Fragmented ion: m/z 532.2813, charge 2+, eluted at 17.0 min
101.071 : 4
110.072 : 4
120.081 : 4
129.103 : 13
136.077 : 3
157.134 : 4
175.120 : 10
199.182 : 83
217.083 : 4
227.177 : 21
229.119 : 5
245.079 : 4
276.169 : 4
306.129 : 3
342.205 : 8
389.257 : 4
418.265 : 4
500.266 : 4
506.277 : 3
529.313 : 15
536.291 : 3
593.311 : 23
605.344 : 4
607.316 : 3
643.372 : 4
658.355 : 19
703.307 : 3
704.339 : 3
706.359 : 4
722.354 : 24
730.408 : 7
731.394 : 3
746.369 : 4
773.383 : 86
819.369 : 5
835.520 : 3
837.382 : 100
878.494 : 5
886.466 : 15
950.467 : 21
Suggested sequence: LLDEGM(+15.99)LTR (99%)
Elemental formula: C44H78N12O16S
Mass error: +9.5 ppm
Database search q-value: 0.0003
Neutral mass: 1062.548 Da
Stretches of unproven order: none
Fragment assignments: 175.120 [y1], 276.169 [y2], 389.257 [y3], 536.291 [y4], 593.311 [y5], 722.354 [y6], 837.382 [y7], 950.467 [y8], 227.177 [b2], 342.205 [b3], 529.313 [y5-CH4SO], 658.355 [y6-CH4SO], 704.339 [y6-H2O], 773.383 [y7-CH4SO], 819.369 [y7-H2O], 886.466 [y8-CH4SO], 199.182 [a2], 217.083 [DE-CO internal], 229.119 [LD internal], 245.079 [DE internal]

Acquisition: Species sampled: Acididesulfobacillus acetoxydans. Proteolysis: trypsin. Instrument: Orbitrap Exploris 480 (fragmentation by HCD).